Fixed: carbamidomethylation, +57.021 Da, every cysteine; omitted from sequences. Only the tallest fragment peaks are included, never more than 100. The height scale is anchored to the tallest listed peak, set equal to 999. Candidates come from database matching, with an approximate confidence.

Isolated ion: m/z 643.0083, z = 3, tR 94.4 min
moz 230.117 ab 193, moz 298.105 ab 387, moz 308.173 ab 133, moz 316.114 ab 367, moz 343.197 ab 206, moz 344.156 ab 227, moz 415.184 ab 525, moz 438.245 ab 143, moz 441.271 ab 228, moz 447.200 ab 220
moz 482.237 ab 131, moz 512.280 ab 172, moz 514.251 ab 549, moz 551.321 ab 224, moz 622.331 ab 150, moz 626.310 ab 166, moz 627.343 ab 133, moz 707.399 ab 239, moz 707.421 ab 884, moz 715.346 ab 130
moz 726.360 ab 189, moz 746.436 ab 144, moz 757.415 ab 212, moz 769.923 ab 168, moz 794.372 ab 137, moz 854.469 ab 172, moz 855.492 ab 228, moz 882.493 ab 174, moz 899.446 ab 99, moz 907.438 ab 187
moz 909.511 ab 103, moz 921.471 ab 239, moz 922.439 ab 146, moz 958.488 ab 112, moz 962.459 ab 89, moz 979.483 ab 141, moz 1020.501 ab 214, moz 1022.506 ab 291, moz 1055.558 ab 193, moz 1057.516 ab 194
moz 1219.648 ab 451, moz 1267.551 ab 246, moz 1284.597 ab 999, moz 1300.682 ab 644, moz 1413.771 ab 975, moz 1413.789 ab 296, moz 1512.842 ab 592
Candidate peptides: {"[+27.9949]-ASEVVIGGANFFGVLGHPK": 0.35}
Annotation: b3-H2O (298.11) | int. LGH (308.17) | b3 (316.11) | b4 (415.18) | y4 (438.25) | int. EVVI (441.27) | b5 (514.25) | y5 (551.32) | y12(2+) (622.33) | b6 (627.34) | y14(2+) (707.40) | y7 (707.42) | y13 (1300.68) | y14 (1413.77) | y15 (1512.84)

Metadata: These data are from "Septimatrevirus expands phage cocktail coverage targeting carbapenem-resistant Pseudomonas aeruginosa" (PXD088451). Digestion protease: trypsin. Acquisition was done on timsTOF HT.